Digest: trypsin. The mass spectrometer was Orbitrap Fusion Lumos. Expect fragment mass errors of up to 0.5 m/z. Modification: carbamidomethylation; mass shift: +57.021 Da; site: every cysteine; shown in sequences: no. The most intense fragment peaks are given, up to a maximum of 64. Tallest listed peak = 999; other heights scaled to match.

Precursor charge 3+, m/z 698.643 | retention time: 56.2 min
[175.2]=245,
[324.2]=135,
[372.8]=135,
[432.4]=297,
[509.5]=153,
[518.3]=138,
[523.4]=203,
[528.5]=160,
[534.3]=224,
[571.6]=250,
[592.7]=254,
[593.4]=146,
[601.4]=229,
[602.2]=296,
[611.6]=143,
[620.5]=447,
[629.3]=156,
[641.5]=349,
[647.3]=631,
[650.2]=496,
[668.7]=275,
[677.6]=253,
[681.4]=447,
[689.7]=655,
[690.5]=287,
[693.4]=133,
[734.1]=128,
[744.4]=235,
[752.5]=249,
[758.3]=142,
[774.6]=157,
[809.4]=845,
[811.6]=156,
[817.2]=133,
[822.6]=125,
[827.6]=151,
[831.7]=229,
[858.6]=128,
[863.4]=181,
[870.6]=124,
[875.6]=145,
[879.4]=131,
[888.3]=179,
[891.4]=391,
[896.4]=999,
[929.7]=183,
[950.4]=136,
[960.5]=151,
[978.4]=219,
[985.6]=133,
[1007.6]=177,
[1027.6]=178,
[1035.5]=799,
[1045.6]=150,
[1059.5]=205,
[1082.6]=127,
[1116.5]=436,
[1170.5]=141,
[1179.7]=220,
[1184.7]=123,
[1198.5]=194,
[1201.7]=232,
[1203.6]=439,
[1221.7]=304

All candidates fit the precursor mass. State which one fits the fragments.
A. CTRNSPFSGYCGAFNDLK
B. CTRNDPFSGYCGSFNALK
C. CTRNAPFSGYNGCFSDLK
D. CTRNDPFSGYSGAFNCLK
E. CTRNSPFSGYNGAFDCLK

It is D, CTRNDPFSGYSGAFNCLK. b and y ions with a match: 6 for A, 15 for B, 1 for C, 18 for D and 6 for E.

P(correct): 0.99
Annotation:
- b5^2, 324.2
- b6^2, 372.8
- b9-H2O^2, 509.5
- b9^2, 518.3
- y4, 534.3
- b5-H2O, 629.3
- b5, 647.3
- y5, 681.4
- b6, 744.4
- y6, 752.5
- y7, 809.4
- a7, 863.4
- y8-NH3, 879.4
- b7, 891.4
- y8, 896.4
- a8, 950.4
- b8-H2O, 960.5
- b8, 978.4
- b9, 1035.5
- y9, 1059.5
- y10, 1116.5
- b10, 1198.5
- y11, 1203.6